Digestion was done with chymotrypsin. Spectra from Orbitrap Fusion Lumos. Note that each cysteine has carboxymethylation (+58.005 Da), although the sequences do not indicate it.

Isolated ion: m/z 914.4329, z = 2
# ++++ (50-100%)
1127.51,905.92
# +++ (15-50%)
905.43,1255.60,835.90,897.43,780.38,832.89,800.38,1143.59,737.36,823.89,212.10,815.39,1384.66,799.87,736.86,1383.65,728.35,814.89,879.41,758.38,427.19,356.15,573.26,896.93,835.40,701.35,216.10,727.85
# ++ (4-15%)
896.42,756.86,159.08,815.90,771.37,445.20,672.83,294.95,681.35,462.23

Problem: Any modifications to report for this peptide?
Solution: None to report.

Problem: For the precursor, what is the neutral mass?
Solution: 1826.851 Da, obtained as 2 × (m/z − 1.00728).

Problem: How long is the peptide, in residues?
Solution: 19 residues.

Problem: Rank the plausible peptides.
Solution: {"ASASGAQKGRTQGGSQSSY": "very strong"}

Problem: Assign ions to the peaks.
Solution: 356.15 y3 | 1127.51 y11 | 1255.60 y12 | 1383.65 y13 | 727.85 y14²⁺ | 799.87 y16²⁺ | 835.40 y17²⁺ | 159.08 b2 | 445.20 b6 | 573.26 b7 | 701.35 b8 | 758.38 b9 | 1143.59 b12 | 672.83 b15²⁺ | 736.86 b16²⁺ | 780.38 b17²⁺ | 823.89 b18²⁺ | 212.10 b3-H2O | 427.19 b6-H2O | 728.35 b16-NH3²⁺ | 771.37 b17-H2O²⁺ | 814.89 b18-H2O²⁺ | 815.39 b18-NH3²⁺ | 905.43 p-H2O²⁺ | 905.92 p-NH3²⁺ | 216.10 internal-SQ | 737.36 b16²⁺ iso1 | 800.38 y16²⁺ iso1 | 1384.66 y13 iso1

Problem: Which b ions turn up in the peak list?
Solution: b2, b6, b7, b8, b9, b12, b15, b16, b17 and b18.

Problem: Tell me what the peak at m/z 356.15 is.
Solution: For m/z 356.15, the assignment is y3: the last 3 residues (SSY), charge 1+.

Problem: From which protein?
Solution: Semenogelin-2 (SEMG2, Q02383), residues 176 to 194.

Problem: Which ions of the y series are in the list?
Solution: y3, y11, y12, y13, y14, y16 and y17.